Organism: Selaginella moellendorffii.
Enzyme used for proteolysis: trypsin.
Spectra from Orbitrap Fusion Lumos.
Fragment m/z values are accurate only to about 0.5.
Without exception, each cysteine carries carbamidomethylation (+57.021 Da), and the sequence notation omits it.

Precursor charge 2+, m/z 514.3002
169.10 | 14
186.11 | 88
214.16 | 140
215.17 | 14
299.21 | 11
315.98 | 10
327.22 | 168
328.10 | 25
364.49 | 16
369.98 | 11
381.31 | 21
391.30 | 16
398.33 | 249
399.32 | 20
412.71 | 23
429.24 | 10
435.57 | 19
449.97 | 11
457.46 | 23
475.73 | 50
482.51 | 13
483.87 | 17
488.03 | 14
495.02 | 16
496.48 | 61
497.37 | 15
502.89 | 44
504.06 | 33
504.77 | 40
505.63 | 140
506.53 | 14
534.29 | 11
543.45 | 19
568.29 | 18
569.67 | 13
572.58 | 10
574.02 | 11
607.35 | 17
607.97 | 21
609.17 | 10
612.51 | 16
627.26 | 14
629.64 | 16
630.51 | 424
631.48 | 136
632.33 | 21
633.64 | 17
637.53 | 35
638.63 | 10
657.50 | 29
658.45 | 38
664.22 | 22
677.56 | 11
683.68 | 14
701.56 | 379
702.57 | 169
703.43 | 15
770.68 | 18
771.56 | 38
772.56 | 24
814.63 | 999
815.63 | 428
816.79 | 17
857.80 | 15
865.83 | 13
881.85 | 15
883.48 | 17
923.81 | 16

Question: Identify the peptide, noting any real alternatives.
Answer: {"NVLAPAAPFK": "99%"}

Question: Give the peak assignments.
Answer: 186.11 a2, 214.16 b2, 327.22 b3, 381.31 b4-NH3, 398.33 b4, 399.32 b4 13C, 457.46 y9++, 505.63 prec-H2O++, 630.51 y6, 631.48 y6 13C, 637.53 b7, 638.63 b7 13C, 701.56 y7, 702.57 y7 13C, 814.63 y8, 815.63 y8 13C

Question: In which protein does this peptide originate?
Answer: assimilatory sulfite reductase (ferredoxin) (SELMODRAFT_96060, D8RKE3), residues 132 to 141 (not unique: other genes encoding it, 1).